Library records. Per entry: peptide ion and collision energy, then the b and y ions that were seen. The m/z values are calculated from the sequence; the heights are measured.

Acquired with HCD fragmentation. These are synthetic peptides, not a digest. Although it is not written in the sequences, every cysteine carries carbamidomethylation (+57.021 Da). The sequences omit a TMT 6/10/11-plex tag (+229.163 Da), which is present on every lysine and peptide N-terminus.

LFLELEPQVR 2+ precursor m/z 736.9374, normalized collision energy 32
[175.119,280] = y1
[274.187,40] = y2
[343.254,500] = b1
[490.323,310] = b2
[499.299,999] = y4
[603.407,190] = b3
[628.341,80] = y5
[732.449,440] = b4
[741.425,270] = y6
[845.533,290] = b5
[870.468,220] = y7
[974.576,969] = b6
[983.552,290] = y8
[1071.629,20] = b7
[1130.620,599] = y9
[1199.687,100] = b8
[1298.756,90] = b9

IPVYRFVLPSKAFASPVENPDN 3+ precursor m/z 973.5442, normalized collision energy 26
[248.088,40] = y2
[343.254,823] = b1
[345.140,999] = y3
[429.774,27] = b5^2+
[459.183,270] = y4
[503.308,13] = b6^2+
[552.842,54] = b7^2+
[588.226,54] = y5
[609.384,94] = b8^2+
[701.426,27] = b10^2+
[784.347,135] = y7
[851.436,27] = y14^2+
[871.379,54] = y8
[880.055,54] = b11^2+
[915.574,54] = b12^2+
[942.416,27] = y9
[989.108,81] = b13^2+
[1024.627,148] = b14^2+
[1068.143,216] = b15^2+
[1166.203,121] = b17^2+
[1217.761,13] = b8
[1230.725,162] = b18^2+
[1287.746,324] = b19^2+

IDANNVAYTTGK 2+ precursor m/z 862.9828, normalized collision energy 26
[343.254,490] = b1
[376.276,170] = y1
[433.297,340] = y2
[458.281,999] = b2
[529.318,200] = b3
[534.345,300] = y3
[635.393,490] = y4
[643.361,180] = b4
[757.404,330] = b5
[798.456,470] = y5
[856.473,609] = b6
[869.493,749] = y6
[927.510,460] = b7
[968.561,200] = y7
[1082.604,170] = y8
[1090.573,310] = b8
[1191.621,150] = b9
[1196.647,180] = y9
[1267.684,589] = y10
[1292.668,90] = b10
[1349.690,50] = b11
[1382.711,380] = y11

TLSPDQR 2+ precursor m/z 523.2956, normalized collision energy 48
[175.119,320] = y1
[303.178,999] = y2
[331.218,330] = b1
[444.302,230] = b2
[515.257,30] = y4
[531.334,240] = b3
[602.289,20] = y5
[715.373,20] = y6
[743.414,90] = b5

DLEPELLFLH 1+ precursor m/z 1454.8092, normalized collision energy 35
[156.077,210] = y1
[269.161,80] = y2
[345.197,190] = b1
[416.229,110] = y3
[458.281,250] = b2
[587.324,999] = b3
[813.419,599] = b5
[868.493,190] = y7
[926.503,669] = b6
[1039.587,669] = b7
[1186.656,490] = b8
[1299.740,200] = b9